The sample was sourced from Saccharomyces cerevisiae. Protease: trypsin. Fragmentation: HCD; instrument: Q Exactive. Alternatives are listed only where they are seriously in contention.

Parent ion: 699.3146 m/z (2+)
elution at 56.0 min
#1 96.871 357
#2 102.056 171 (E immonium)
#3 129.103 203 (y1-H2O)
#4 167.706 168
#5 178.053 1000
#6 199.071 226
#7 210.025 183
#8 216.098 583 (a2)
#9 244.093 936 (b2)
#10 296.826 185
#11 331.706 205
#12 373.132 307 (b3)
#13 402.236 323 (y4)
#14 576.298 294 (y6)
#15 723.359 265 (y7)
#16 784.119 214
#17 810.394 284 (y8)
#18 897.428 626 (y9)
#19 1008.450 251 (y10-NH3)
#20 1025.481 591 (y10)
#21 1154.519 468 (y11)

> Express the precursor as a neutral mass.
Mass (neutral) 1396.615 Da, computed as (m/z − 1.00728) × 2.

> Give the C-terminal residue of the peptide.
Lysine, K.

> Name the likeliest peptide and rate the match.
NEEQSSFSSPSAK (99%)